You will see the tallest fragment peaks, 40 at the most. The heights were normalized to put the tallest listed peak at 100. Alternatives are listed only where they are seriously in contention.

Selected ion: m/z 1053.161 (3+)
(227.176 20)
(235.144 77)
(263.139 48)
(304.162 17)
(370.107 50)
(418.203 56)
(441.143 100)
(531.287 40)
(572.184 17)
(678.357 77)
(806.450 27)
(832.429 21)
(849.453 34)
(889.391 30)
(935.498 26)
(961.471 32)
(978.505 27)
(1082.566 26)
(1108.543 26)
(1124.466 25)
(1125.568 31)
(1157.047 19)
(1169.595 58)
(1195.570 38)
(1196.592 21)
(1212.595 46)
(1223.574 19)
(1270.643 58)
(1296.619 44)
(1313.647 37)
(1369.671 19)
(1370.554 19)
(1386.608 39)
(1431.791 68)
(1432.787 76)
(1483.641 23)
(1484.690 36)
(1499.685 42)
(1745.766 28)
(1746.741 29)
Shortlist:
1) YVLDC(cam)THPVEDGIMDVTSFEK(carb)FLNER, probability 0.90
Mods: carbamidomethylation on C5 and carbamylation on K21; Matched intensity: 53%; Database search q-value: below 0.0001; Taxon: Dreissena polymorpha; Measured neutral mass: 3156.461 Da; Order not fixed by the main ion series: Y1-V2, L3-H7, P8-G12, M14-D15, E25-R26
Fragment matches:
(227.176 20) unknown
(235.144 77) a2
(263.139 48) b2
(304.162 17) y2
(370.107 50) unknown
(418.203 56) y3
(441.143 100) unknown
(531.287 40) y4
(572.184 17) unknown
(678.357 77) y5
(806.450 27) unknown
(832.429 21) y6-NH3
(849.453 34) y6
(889.391 30) b7
(935.498 26) unknown
(961.471 32) y7-NH3
(978.505 27) y7
(1082.566 26) unknown
(1108.543 26) y8-NH3
(1124.466 25) unknown
(1125.568 31) y8
(1157.047 19) unknown
(1169.595 58) unknown
(1195.570 38) y9-NH3
(1196.592 21) unknown
(1212.595 46) y9
(1223.574 19) unknown
(1270.643 58) unknown
(1296.619 44) y10-NH3
(1313.647 37) y10
(1369.671 19) unknown
(1370.554 19) unknown
(1386.608 39) b12
(1431.791 68) unknown
(1432.787 76) unknown
(1483.641 23) b25-NH3 2+
(1484.690 36) unknown
(1499.685 42) b13
(1745.766 28) b15
(1746.741 29) unknown

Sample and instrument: Sampled organism(s): Dreissena polymorpha. The protease used was trypsin. Mass spectrometer used: Q Exactive HF.